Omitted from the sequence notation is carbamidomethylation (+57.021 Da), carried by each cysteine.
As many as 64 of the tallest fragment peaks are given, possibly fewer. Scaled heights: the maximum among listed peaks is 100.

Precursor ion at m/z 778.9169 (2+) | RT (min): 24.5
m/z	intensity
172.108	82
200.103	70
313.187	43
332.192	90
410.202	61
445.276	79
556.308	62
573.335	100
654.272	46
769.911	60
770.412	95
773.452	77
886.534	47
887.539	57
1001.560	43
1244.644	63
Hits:
* QALDQDLTVQLGAGK (high, 99%)
Modifications: none | Formula: C66H113N19O24 | Bond coverage: 8 of 14 | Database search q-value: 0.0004 | Observed mass: 1555.819 Da | Residues the ladder does not order: Q1-A2, D4-Q5, T8-V9, G12-K15
Interpreted peaks:
ion	m/z
y4	332.192
y5	445.276
y6	573.335
y8	773.452
y9	886.534
y10	1001.560
y12	1244.644
b2	200.103
b3	313.187
y6-NH3	556.308
b4-H2O	410.202
b6-NH3	654.272
a2	172.108
parent-H2O++	769.911
parent-H2O++ M+1	770.412

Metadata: The sample: material: biological traces on historical clothing; extract: SDS-PAGE single band, trypsin digest. The proteins had been digested by trypsin. Data were collected on Orbitrap Astral.